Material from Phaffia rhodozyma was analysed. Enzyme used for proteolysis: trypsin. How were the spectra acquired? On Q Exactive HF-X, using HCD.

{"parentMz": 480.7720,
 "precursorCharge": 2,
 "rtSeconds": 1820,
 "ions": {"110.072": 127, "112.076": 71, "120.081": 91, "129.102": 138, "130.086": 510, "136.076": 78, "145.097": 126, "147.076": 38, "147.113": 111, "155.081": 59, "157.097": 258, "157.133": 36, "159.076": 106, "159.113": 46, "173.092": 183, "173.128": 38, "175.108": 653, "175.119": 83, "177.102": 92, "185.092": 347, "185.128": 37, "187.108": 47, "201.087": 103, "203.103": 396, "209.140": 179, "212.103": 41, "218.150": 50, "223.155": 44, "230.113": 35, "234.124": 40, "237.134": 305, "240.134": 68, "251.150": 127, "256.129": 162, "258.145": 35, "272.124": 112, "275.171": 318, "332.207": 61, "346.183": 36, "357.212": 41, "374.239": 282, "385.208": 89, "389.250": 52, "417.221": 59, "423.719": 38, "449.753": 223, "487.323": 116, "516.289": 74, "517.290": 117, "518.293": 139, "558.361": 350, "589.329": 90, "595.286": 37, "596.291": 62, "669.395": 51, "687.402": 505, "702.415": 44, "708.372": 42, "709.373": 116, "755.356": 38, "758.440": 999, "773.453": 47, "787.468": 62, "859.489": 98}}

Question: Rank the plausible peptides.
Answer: TTAEAIVGAK
How sure: secure, 99%

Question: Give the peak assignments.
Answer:
y8 758.440
a2 175.108
y1-NH3 130.086
y7 687.402
b2 203.103
y6 558.361
b2-H2O 185.092
y3 275.171
y4 374.239
VG internal 157.097
TA internal 173.092
b3-H2O 256.129
y1-H2O 129.102
TA-CO internal 145.097
y5 487.323
AEA internal 272.124
y1 147.113
AE internal 201.087
y9 859.489
AEAI internal 385.208
TA-H2O internal 155.081
y7-H2O 669.395
y2 218.150
y4-NH3 357.212
AI internal 185.128
AI-CO internal 157.133
y3-NH3 258.145